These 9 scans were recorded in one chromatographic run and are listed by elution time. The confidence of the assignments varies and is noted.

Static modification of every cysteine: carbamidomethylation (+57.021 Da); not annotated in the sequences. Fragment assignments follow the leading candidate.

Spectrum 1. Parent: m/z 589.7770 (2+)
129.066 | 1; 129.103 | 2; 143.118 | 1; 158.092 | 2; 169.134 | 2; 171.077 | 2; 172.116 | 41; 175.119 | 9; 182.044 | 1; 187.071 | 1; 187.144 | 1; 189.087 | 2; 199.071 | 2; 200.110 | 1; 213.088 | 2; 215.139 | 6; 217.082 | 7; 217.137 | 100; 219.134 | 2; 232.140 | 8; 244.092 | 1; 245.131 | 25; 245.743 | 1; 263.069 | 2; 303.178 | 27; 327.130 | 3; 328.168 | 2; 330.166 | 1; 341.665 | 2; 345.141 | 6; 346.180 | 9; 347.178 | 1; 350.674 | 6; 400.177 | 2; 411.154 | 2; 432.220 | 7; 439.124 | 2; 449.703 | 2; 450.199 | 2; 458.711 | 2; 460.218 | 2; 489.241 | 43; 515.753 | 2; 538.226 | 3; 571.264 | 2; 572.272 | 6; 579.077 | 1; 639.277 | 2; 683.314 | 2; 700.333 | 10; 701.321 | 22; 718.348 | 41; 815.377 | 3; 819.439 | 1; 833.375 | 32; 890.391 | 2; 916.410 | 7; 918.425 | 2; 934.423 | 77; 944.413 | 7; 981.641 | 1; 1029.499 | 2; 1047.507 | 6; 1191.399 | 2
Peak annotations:
- y(1), 175.119
- y(2), 232.140
- y(3), 303.178
- y(4), 432.220
- y(5), 489.241
- y(7), 718.348
- y(8), 833.375
- y(9), 934.423
- y(10), 1047.507
- b(2), 245.131
- b(3), 346.180
- y(1)-NH3, 158.092
- y(7)-H2O, 700.333
- y(7)-NH3, 701.321
- y(7)-H2O(2+), 350.674
- y(9)-H2O, 916.410
- y(9)-H2O(2+), 458.711
- y(10)-H2O, 1029.499
- b(3)-H2O, 328.168
- a(2), 217.137
- int AG, 129.066
- int GE, 187.071
- int LT-CO, 187.144
- int TN[Deamidated]-CO, 189.087
- int TN[Deamidated]-H2O, 199.071
- int LT, 215.139
- int TN[Deamidated], 217.082
- int N[Deamidated]Q, 244.092
- int TN[Deamidated]Q-H2O, 327.130
- int LTN[Deamidated], 330.166
- int TN[Deamidated]Q, 345.141
Likeliest peptide: MLTN[Deamidated]QTGEAGR
Estimated confidence: near certain, 99%
Elemental formula: C46H79N15O19S; Monoisotopic mass: 1177.5397 Da; Observed mass: 1177.539 Da; Residues whose order the peaks leave open: Q5-T6

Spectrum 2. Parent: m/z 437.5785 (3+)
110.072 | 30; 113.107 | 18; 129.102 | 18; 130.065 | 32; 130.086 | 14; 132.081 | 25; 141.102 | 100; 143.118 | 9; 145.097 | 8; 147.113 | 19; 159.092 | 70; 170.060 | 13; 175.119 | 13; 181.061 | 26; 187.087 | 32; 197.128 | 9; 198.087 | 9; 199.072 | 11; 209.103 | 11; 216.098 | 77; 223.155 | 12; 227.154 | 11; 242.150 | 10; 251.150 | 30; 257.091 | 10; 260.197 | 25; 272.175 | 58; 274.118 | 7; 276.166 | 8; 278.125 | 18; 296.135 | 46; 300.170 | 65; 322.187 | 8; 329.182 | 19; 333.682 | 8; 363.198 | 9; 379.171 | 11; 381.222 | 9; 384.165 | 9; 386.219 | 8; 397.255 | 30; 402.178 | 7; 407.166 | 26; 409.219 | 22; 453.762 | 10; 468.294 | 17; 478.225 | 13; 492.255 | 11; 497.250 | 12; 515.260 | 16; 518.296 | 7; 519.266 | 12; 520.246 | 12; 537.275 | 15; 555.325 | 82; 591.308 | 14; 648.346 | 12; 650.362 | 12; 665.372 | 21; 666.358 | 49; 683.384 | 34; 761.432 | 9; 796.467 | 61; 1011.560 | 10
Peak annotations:
- y(1), 147.113
- y(2), 260.197
- y(3), 397.255
- y(4), 468.294
- y(5), 555.325
- y(6), 683.384
- y(7), 796.467
- y(9), 1011.560
- b(2), 300.170
- b(4), 515.260
- y(1)-H2O, 129.102
- y(1)-NH3, 130.086
- y(6)-H2O, 665.372
- y(6)-NH3, 666.358
- y(6)-NH3(2+), 333.682
- y(8)-H2O(2+), 453.762
- b(4)-H2O, 497.250
- a(2), 272.175
- int SQ-H2O, 198.087
- int AH, 209.103
- int SQ, 216.098
- int HL-CO, 223.155
- int QL, 242.150
- int HL, 251.150
- int WS, 274.118
- int SAH-H2O, 278.125
- int SAH, 296.135
- int AHL, 322.187
- int SQL, 329.182
- int WSQ-H2O, 384.165
- int WSQ, 402.178
- int SAHL, 409.219
- imm. H, 110.072
- imm. W, 159.092
Likeliest peptide: IWSQLQSAHLK
Estimated confidence: near certain, 99%
Elemental formula: C60H95N17O16; Monoisotopic mass: 1309.7143 Da; Observed mass: 1309.714 Da; Residues whose order the peaks leave open: I1-W2, S3-Q4

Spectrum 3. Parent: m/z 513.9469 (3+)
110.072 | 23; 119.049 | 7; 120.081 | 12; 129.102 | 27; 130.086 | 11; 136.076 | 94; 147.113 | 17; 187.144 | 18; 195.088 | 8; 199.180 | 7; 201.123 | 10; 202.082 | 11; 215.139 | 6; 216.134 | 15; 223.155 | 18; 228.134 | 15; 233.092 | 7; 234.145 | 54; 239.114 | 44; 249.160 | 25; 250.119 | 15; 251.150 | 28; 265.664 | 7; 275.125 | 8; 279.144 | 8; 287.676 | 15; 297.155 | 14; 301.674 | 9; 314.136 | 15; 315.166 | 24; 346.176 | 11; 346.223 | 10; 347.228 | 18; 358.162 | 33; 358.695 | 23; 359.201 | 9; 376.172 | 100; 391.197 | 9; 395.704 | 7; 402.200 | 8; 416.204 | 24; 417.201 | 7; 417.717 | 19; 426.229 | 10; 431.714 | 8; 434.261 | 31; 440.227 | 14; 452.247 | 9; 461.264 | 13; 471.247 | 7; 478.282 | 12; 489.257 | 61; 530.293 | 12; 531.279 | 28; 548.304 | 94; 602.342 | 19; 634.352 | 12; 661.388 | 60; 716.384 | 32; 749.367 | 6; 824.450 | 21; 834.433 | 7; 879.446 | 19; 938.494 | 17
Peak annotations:
- y(1), 147.113
- y(2), 234.145
- y(3), 347.228
- y(4), 434.261
- y(5), 548.304
- y(6), 661.388
- y(7), 824.450
- y(8), 938.494
- b(2), 239.114
- b(3), 376.172
- b(4), 489.257
- b(5), 602.342
- b(5)(2+), 301.674
- b(6), 716.384
- b(6)(2+), 358.695
- b(7), 879.446
- b(7)(2+), 440.227
- y(1)-H2O, 129.102
- y(1)-NH3, 130.086
- y(2)-H2O, 216.134
- y(5)-H2O, 530.293
- y(5)-NH3, 531.279
- b(3)-H2O, 358.162
- b(4)-H2O, 471.247
- b(7)-NH3(2+), 431.714
- a(4), 461.264
- int SL, 201.123
- int NS, 202.082
- int HI-CO, 223.155
- int LN, 228.134
- int HI, 251.150
- int HH, 275.125
- int LNS-H2O, 297.155
- int LNS, 315.166
- int LNY, 391.197
- int NSLS, 402.200
- imm. H, 110.072
- imm. Y, 136.076
Likeliest peptide: THHILNYLNSLSK
Estimated confidence: near certain, 99%
Elemental formula: C69H110N20O20; Monoisotopic mass: 1538.8205 Da; Observed mass: 1538.819 Da; Residues whose order the peaks leave open: T1-H2

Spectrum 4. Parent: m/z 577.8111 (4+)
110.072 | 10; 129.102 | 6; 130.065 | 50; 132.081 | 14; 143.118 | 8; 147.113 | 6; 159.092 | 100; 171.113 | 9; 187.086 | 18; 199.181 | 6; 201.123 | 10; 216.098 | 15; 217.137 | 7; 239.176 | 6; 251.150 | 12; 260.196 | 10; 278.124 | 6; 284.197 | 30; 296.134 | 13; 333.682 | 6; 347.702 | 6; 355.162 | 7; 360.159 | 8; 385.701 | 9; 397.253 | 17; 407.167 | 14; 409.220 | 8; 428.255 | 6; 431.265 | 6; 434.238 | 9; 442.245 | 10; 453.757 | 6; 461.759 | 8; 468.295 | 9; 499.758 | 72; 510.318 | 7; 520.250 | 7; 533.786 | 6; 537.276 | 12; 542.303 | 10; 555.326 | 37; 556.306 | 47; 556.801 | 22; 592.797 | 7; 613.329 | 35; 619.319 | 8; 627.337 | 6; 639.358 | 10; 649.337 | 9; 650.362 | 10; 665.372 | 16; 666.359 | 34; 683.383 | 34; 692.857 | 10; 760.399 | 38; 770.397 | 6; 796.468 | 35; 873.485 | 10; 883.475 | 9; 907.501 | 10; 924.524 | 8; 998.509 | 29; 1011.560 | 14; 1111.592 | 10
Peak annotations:
- y(1), 147.113
- y(2), 260.196
- y(3), 397.253
- y(4), 468.295
- y(5), 555.326
- y(6), 683.383
- y(7), 796.468
- y(8), 924.524
- y(9), 1011.560
- b(4), 510.318
- b(5), 639.358
- b(6), 770.397
- b(6)(2+), 385.701
- b(7), 883.475
- b(7)(2+), 442.245
- b(8), 998.509
- b(8)(2+), 499.758
- b(9), 1111.592
- b(9)(2+), 556.306
- b(10)(2+), 649.337
- b(11)(2+), 692.857
- y(1)-H2O, 129.102
- y(6)-H2O, 665.372
- y(6)-NH3, 666.359
- y(6)-NH3(2+), 333.682
- y(8)-NH3, 907.501
- y(8)-H2O(2+), 453.757
- int SQ, 216.098
- int HL, 251.150
- int SAH-H2O, 278.124
- int SAH, 296.134
- int PQE, 355.162
- int MID, 360.159
- int SAHL, 409.220
- imm. H, 110.072
- imm. W, 159.092
Likeliest peptide: RKPQEMIDIWSQLQSAHLK
Estimated confidence: near certain, 99%
Elemental formula: C102H166N30O29S; Monoisotopic mass: 2307.2158 Da; Observed mass: 2307.215 Da; Residues whose order the peaks leave open: R1-Q4

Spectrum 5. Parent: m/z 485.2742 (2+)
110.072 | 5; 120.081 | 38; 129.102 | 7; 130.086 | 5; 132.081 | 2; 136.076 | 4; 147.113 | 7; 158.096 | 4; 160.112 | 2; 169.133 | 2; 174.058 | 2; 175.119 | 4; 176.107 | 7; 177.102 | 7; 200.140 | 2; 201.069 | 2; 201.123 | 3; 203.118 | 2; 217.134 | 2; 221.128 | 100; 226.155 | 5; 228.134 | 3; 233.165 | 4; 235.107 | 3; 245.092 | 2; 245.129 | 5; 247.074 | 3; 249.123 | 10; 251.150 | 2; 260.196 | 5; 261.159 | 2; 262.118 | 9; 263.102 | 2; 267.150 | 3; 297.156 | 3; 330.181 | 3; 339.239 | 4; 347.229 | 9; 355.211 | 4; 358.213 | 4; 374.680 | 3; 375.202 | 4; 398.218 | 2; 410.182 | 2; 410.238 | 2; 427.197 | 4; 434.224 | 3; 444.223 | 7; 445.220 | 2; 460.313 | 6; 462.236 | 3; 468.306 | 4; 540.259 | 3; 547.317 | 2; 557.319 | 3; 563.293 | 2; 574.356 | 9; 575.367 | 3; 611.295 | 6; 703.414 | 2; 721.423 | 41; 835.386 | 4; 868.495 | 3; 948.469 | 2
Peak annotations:
- y(1), 147.113
- y(2), 260.196
- y(3), 347.229
- y(4), 460.313
- y(5), 574.356
- y(6), 721.423
- y(7), 868.495
- b(2), 249.123
- y(1)-H2O, 129.102
- y(1)-NH3, 130.086
- y(6)-H2O, 703.414
- a(2), 221.128
- int NL-CO, 200.140
- int LS, 201.123
- int NL, 228.134
- int FN, 262.118
- int FNL, 375.202
- int FNLS, 462.236
- imm. F, 120.081
Likeliest peptide: TFFNLSLK
Estimated confidence: near certain, 99%
Elemental formula: C47H72N10O12; Monoisotopic mass: 968.5331 Da; Observed mass: 968.534 Da; Residues whose order the peaks leave open: none

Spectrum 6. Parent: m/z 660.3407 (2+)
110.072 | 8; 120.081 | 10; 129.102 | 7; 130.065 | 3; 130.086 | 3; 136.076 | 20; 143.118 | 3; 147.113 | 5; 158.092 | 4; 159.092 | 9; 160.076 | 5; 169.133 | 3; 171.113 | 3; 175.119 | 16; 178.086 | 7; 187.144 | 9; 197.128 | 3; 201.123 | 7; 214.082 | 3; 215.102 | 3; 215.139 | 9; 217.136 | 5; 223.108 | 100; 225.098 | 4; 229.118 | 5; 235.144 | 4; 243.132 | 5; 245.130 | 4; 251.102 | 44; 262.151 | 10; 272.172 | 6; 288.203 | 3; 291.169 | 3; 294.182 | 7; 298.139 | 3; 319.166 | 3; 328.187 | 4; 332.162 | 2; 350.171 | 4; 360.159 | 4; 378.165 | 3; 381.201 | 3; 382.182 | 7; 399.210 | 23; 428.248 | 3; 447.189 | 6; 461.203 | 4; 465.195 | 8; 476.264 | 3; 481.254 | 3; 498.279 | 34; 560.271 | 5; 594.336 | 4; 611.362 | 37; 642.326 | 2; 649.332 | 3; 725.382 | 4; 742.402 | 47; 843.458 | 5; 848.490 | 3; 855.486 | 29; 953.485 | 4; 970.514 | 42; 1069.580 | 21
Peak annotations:
- y(1), 175.119
- y(2), 262.151
- y(3), 399.210
- y(4), 498.279
- y(5), 611.362
- y(6), 742.402
- y(7), 855.486
- y(7)(2+), 428.248
- y(8), 970.514
- y(9), 1069.580
- b(2), 251.102
- b(3), 350.171
- b(4), 465.195
- y(1)-NH3, 158.092
- y(3)-H2O, 381.201
- y(3)-NH3, 382.182
- y(4)-NH3, 481.254
- y(5)-NH3, 594.336
- y(6)-NH3, 725.382
- y(8)-NH3, 953.485
- b(3)-H2O, 332.162
- b(4)-H2O, 447.189
- b(5)-H2O, 560.271
- a(2), 223.108
- int DL-CO, 201.123
- int VD, 215.102
- int LM-CO, 217.136
- int HS, 225.098
- int DL, 229.118
- int LM, 245.130
- int VDL, 328.187
- int DLM, 360.159
- int YVD, 378.165
- imm. H, 110.072
- imm. Y, 136.076
Likeliest peptide: SYVDLMLVHSR
Estimated confidence: near certain, 99%
Elemental formula: C58H94N16O17S; Monoisotopic mass: 1318.6704 Da; Observed mass: 1318.667 Da; Residues whose order the peaks leave open: S1-Y2

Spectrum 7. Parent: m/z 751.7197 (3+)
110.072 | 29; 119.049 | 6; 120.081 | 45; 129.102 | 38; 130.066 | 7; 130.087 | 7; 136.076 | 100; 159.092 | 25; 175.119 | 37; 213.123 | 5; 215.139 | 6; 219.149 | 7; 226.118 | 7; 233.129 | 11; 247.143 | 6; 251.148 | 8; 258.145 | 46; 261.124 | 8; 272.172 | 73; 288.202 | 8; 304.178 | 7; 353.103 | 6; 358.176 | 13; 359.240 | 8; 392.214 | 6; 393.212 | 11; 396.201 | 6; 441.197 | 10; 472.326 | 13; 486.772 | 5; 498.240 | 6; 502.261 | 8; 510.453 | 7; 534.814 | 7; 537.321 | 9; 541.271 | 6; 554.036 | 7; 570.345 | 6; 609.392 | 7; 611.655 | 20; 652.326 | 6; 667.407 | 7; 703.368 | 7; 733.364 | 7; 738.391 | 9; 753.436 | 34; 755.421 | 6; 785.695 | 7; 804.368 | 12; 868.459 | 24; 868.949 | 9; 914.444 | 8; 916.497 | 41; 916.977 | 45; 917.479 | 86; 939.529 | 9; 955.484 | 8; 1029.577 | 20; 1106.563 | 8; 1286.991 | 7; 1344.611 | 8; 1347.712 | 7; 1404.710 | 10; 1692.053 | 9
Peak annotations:
- y(1), 175.119
- y(2), 288.202
- y(3), 359.240
- y(4), 472.326
- y(5), 609.392
- y(7), 753.436
- y(8), 916.497
- y(9), 1029.577
- y(13), 1347.712
- y(15)(2+), 738.391
- y(17)(2+), 868.459
- y(18)(2+), 916.977
- b(3), 258.145
- int YP-CO, 233.129
- int HL, 251.148
- int YP, 261.124
- int YPP, 358.176
- imm. H, 110.072
- imm. F, 120.081
- imm. Y, 136.076
- y(18)(2+)+i, 917.479
Likeliest peptide: SGLYPPYAGGGGFLYSGHLALR
Estimated confidence: near certain, 99%
Elemental formula: C106H153N27O28; Monoisotopic mass: 2252.1378 Da; Observed mass: 2252.137 Da; Residues whose order the peaks leave open: S1-L3, P6-Y7, A8-G9, G10-F13, S16-G17

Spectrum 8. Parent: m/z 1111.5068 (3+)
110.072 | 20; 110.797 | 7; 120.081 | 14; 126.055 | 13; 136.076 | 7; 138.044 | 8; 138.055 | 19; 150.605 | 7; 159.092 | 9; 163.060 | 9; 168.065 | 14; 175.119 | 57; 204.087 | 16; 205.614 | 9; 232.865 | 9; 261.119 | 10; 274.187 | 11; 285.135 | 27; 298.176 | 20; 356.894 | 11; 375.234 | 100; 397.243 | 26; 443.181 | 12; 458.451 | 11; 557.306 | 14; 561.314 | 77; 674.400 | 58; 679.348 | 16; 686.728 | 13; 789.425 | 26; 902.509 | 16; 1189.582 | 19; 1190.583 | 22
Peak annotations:
- y(1), 175.119
- y(2), 274.187
- y(3), 375.234
- y(4), 561.314
- y(5), 674.400
- y(6), 789.425
- y(7), 902.509
- y(10), 1189.582
- b(2), 285.135
- b(6), 679.348
- int SPL, 298.176
- imm. H, 110.072
- imm. F, 120.081
- imm. W, 159.092
- y(10)+i, 1190.583
Likeliest peptide: HFPSPLSNNQEVSAFGEDGEGDDLDLWTVR as its M+1 isotope
Estimated confidence: toss-up, 50%
Competing matches: HFPSPLSNN[Deamidated]QEVSAFGEDGEGDDLDLWTVR (long shot, 15%); HFPSPLSN[Deamidated]NQEVSAFGEDGEGDDLDLWTVR (long shot, 15%); HFPSPLSNNQ[Deamidated]EVSAFGEDGEGDDLDLWTVR (long shot, 10%)
Observed mass: 3331.499 Da (M+1 peak)

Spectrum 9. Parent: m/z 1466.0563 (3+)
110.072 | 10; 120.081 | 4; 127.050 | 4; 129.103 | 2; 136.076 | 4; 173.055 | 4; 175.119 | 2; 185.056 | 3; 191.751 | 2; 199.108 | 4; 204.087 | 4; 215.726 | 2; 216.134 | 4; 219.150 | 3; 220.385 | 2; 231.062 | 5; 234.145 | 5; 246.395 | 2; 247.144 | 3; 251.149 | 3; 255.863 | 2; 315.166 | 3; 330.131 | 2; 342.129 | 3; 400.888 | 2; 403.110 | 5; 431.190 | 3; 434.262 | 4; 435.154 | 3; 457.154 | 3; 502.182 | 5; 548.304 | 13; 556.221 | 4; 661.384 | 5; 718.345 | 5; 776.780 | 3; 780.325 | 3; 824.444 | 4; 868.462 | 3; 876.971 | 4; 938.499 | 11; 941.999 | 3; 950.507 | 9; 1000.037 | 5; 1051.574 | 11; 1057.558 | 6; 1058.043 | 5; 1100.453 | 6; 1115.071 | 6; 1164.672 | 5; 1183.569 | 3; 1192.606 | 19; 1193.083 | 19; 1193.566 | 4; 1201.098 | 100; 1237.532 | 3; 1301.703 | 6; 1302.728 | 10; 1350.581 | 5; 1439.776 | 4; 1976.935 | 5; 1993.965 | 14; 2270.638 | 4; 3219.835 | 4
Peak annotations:
- y(2), 234.145
- y(4), 434.262
- y(5), 548.304
- y(6), 661.384
- y(7), 824.444
- y(8), 938.499
- y(9), 1051.574
- y(10), 1164.672
- y(11), 1301.703
- y(15)(2+), 876.971
- y(16)(2+), 950.507
- y(17)(2+), 1000.037
- y(18)(2+), 1057.558
- y(19)(2+), 1115.071
- y(21)(2+), 1201.098
- y(1)-H2O, 129.103
- y(2)-H2O, 216.134
- y(15)-NH3(2+), 868.462
- y(16)-NH3(2+), 941.999
- int GD, 173.055
- int FV-CO, 219.150
- int DD, 231.062
- int FV, 247.144
- int HI, 251.149
- int VNT, 315.166
- int DDV, 330.131
- int GDDD, 403.110
- imm. H, 110.072
- imm. F, 120.081
- imm. Y, 136.076
Likeliest peptide: [Acetyl]-LRWVSTSCPDTEFVFKGDDDVFVNTHHILNYLNSLSK
Estimated confidence: very likely, 90%
Elemental formula: C198H295N51O61S; Monoisotopic mass: 4395.1270 Da; Observed mass: 4395.147 Da; Residues whose order the peaks leave open: L1-K16, G17-D18, V23-H26, S34-L35, S36-K37

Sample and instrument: The origin of the sample is Homo sapiens. Fragmentation was done with HCD.